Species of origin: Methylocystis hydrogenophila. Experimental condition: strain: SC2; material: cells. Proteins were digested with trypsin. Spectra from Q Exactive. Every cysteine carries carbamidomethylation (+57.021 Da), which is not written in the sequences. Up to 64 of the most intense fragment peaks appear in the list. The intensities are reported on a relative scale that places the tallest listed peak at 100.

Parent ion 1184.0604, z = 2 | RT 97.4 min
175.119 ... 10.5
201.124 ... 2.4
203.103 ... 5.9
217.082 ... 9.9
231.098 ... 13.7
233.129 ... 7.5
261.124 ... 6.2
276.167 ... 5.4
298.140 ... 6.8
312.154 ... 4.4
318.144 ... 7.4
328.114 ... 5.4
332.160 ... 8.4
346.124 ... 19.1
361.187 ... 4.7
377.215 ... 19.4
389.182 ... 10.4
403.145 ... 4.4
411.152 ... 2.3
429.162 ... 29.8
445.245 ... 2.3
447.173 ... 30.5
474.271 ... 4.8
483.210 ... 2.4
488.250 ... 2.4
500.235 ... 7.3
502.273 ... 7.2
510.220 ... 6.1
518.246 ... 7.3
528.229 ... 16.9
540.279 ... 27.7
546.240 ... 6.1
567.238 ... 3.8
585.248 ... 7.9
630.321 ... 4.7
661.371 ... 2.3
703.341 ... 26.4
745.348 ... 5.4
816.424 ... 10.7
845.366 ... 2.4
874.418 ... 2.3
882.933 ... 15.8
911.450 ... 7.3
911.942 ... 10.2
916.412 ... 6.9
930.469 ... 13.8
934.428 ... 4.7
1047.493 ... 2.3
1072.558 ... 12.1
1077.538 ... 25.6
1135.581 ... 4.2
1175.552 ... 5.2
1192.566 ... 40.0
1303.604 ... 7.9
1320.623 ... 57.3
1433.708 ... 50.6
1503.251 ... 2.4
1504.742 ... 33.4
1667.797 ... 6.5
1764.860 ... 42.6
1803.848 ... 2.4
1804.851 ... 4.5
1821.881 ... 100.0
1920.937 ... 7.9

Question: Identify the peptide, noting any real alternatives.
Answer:
#1 TEDTVGPYALQDFNLYYTTR, high

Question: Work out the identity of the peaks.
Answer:
y1 175.119
TV internal 201.124
a2 203.103
DT internal 217.082
b2 231.098
PY-28 internal 233.129
PY internal 261.124
y2 276.167
GPY internal 318.144
b3-18 328.114
PYA internal 332.160
b3 346.124
y3 377.215
GPYA internal 389.182
b4-18 429.162
PYAL internal 445.245
b4 447.173
a5 518.246
b5-18 528.229
y4 540.279
b5 546.240
b6-18 585.248
y5 703.341
y6 816.424
b8-18 845.366
y14-17^2+ 874.418
y14^2+ 882.933
y15^2+ 911.450
b9-18 916.412
y7 930.469
b10 1047.493
y8 1077.538
b11 1175.552
y9 1192.566
y10-17 1303.604
y10 1320.623
y11 1433.708
y12 1504.742
y13 1667.797
y14 1764.860
y15-17 1804.851
y15 1821.881
y16 1920.937

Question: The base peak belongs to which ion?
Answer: m/z 1821.881 is labelled y15, which refers to the last 15 residues (GPYALQDFNLYYTTR), charge 1+.

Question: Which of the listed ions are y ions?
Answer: y1, y2, y3, y4, y5, y6, y7, y8, y9, y10, y11, y12, y13, y14, y15 and y16.

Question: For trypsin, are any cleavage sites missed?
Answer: Missed sites: 0.